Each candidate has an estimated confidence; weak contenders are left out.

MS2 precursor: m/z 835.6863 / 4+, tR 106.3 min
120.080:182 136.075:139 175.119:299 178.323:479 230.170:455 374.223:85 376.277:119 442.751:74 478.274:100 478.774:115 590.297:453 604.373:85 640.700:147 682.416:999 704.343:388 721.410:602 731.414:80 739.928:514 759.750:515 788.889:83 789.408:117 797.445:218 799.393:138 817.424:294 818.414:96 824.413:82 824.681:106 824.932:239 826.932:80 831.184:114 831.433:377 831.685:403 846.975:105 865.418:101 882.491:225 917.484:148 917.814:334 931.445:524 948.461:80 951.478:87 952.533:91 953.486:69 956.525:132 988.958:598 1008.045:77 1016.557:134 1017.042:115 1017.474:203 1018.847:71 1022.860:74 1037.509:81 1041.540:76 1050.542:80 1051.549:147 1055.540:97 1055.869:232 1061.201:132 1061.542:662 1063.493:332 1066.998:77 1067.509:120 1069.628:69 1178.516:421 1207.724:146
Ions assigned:
175.119,y1
1207.724,y8
604.373,y8++
682.416,y10++
739.928,y11++
797.445,y12++
846.975,y13++
882.491,y14++
640.700,y15+++
721.410,y17+++
759.750,y18+++
917.484,y22+++
374.223,b2
590.297,b4
704.343,b5
817.424,b6
948.461,b7
1063.493,b8
1178.516,b9
931.445,b15++
988.958,b16++
1017.474,b17++
1066.998,b18++
951.478,b22+++
1055.869,b25+++
731.414,y11-NH3++
1016.557,y16-NH3++
865.418,b14-NH3++
831.184,precursor-H2O++++
831.433,precursor-NH3++++
120.080,F immonium
230.170,whole tag
831.685,precursor-NH3++++ 13C
917.814,y22+++ 13C
Candidate peptides:
- (+229.16)-GSTDNLMDDIERAVDDGVNTFK(+229.16)VLTR [very strong, 99%]
Modifications: a TMT 6/10/11-plex tag on the N-terminus and a TMT 6/10/11-plex tag on K22
Calculated mass: 3338.7182 Da
Backbone bonds with an ion: 17 of 25
Source protein: T-complex protein 1 subunit theta (CCT8, P50990)
Taxon: Homo sapiens
Order taken from the database: G1-S2, T3-D4, I10-E11, N19-K22, V23-T25

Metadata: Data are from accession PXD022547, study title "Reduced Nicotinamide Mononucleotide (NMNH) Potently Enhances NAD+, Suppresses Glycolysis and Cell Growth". The sample was taken from Homo sapiens. The study tests whether reduced nicotinamide mononucleotide (NMNH) raises NAD+ and NADH more strongly than NMN and how it affects glycolysis, the TCA cycle and cell growth. Proteomics of human cultured cells treated with NMNH or control used TMT sixplex labelling, so each run holds a mix of conditions, apparently split into HPLC fractions. Experimental condition: material: cultured cells. Cleaved with trypsin. MS2 spectra: HCD, acquired on Orbitrap Fusion Lumos.